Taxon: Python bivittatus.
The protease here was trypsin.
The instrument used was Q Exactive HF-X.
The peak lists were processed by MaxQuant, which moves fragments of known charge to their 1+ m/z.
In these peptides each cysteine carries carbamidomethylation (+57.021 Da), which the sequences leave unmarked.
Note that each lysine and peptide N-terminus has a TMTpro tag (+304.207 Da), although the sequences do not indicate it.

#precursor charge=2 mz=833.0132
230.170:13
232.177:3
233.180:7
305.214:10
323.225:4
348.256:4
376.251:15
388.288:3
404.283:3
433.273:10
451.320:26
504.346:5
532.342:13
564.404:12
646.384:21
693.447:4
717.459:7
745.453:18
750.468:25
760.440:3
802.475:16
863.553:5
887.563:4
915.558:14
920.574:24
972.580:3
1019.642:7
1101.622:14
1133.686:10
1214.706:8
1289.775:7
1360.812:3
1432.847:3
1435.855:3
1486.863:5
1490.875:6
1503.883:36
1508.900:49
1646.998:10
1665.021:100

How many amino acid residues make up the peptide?
Its length is 11 residues.

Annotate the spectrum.
intact tag: 305.214
a1: 348.256
b1: 376.251
b2: 433.273
y1: 451.320
a3: 504.346
b3: 532.342
y2: 564.404
b4: 646.384
y3: 693.447
a5: 717.459
b5: 745.453
y4: 750.468
b6: 802.475
y5: 863.553
a7: 887.563
b7: 915.558
y6: 920.574
b8: 972.580
y7: 1019.642
b9: 1101.622
y8: 1133.686
b10: 1214.706
y10: 1289.775
p: 1665.021

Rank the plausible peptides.
AGVNVGIGEIK
Confidence: near certain

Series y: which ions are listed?
y1, y2, y3, y4, y5, y6, y7, y8 and y10.

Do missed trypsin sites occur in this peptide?
Zero missed sites.